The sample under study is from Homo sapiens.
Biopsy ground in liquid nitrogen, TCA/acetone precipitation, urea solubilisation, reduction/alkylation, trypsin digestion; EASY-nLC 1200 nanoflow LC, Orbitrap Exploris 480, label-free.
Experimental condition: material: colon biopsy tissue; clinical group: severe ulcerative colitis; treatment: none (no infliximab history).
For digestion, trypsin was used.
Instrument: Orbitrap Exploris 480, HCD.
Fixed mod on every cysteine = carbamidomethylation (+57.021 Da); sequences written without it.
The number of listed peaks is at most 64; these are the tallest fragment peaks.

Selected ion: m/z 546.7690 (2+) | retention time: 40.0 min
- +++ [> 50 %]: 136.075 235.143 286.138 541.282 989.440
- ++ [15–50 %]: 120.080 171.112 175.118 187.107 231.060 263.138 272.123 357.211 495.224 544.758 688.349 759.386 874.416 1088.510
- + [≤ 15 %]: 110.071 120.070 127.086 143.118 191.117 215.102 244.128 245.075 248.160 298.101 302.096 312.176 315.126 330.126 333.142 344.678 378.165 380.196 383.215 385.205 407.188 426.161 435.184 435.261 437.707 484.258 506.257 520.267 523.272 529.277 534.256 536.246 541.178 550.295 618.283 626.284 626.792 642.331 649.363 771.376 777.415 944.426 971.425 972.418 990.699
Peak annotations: y(1) +R at 175.118; y(4) +DLF at 550.295; y(5) +V at 649.363; y(6) +Q at 777.415; b(2) +ED at 245.075; b(3)-H2O at 298.101; b(4)-H2O at 426.161; F immonium at 120.080
First choice: EDAQVDLFR
P(correct): 90%
PTMs: none; Chemical formula: C47H73N13O17; Monoisotopic mass: 1091.5247 Da; Explained intensity: 11%; Cleavages seen: 5 of 8; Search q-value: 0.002; From protein: Multidrug resistance-associated protein 1 (ABCC1, P33527); Residues: 163-171; Taxon: Homo sapiens; Residues whose order the peaks leave open: E1-D2, D6-F8
Probably co-isolated: LGDVYVNDAFGTAHR, charge 3, m/z 545.60; its peaks: b(2) at 171.112; b(3) at 286.138; y(2) at 312.176; y(3) at 383.215; b(4) at 385.205; y(4) at 484.258; y(5) at 541.282; y(6) at 688.349; y(7) at 759.386; y(8) at 874.416